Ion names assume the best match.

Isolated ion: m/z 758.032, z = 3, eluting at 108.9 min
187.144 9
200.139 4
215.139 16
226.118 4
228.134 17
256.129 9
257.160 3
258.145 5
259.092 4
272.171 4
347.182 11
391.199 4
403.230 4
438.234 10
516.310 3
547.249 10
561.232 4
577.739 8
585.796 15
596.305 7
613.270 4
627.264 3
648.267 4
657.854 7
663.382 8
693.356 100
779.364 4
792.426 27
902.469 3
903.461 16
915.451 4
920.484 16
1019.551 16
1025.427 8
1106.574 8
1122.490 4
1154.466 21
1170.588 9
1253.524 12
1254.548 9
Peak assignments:
438.234: y3 +YQK
596.305: y5 +SA
693.356: y6 +P
347.182: y6 2+
792.426: y7 +V
920.484: y8 +Q
1019.551: y9 +V
561.232: b5
648.267: b6 +S
1025.427: b9 +TFE
1154.466: b10 +E
577.739: b10 2+
1253.524: b11 +V
257.160: y2-H2O
258.145: y2-NH3
902.469: y8-H2O
903.461: y8-NH3
200.139: internal VQ-CO
228.134: internal VQ
256.129: internal PSA
259.092: internal EE
547.249: internal PSAYQ
Best match: MDKN(deam)ASTFEEVVQVPSAYQK
Posterior probability: 0.95
Molecular formula: C99H154N24O35S; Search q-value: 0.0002; Source protein: Src substrate cortactin (Cttn, Q60598); Location: 317-336; Measured neutral mass: 2271.074 Da; Residues whose order the peaks leave open: M1-A5, T7-E9, S16-A17, Y18-K20

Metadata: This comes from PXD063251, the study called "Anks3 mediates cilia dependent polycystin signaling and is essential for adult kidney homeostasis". Organism of origin: Mus musculus. Sample conditions: strain: Pkd1 flox/flox; Pax8rtTA; TetOCre; material: primary kidney cell culture; extract: anti-Anks3 immunoprecipitate, 75 kDa gel band. The sample was digested using trypsin. For these measurements the instrument was Q Exactive Plus.